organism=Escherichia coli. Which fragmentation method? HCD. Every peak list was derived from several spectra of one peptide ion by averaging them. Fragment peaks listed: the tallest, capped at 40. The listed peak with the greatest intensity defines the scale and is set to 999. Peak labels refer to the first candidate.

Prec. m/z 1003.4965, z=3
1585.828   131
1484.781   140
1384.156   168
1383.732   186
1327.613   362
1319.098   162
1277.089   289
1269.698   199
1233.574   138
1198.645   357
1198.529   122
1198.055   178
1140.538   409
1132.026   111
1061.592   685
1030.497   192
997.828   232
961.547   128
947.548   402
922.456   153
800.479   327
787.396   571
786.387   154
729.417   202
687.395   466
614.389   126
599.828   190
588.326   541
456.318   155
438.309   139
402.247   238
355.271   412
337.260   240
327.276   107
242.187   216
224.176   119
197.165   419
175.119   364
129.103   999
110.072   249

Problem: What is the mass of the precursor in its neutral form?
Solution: It comes to 3007.468 Da, via (m/z − 1.00728) × 3.

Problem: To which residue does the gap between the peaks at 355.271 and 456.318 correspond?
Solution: Difference 101.047, in line with threonine (T) (residue mass 101.048).

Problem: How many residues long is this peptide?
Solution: Length: 26 residues.

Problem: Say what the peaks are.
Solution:
immonium H: 110.07
y1: 175.12
b2-H2O: 224.18
b2: 242.19
a3: 327.28
b3-H2O: 337.26
b3: 355.27
y3: 402.25
b4-H2O: 438.31
b4: 456.32
y4: 588.33
y9++: 599.83
b6: 614.39
y5: 687.40
b7: 729.42
y6: 800.48
y15++: 922.46
y7: 947.55
precursor-NH3+++: 997.83
y17++: 1030.50
y8: 1061.59
y19-NH3++: 1132.03
y19++: 1140.54
y20++: 1198.06
y9: 1198.65
y21++: 1233.57
y10: 1269.70
y22++: 1277.09
y23-NH3++: 1319.10
y23++: 1327.61
y11: 1383.73
y24++: 1384.16
y12: 1484.78
y13: 1585.83

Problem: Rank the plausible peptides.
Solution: KLITSADGYTDEETTNAHNFIVWNIR 0.99

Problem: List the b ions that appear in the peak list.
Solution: b2, b3, b4, b6 and b7.

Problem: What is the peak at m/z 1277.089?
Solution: The m/z 1277.089 peak is y22++, meaning the last 22 residues (SADGYTDEETTNAHNFIVWNIR), charge 2+.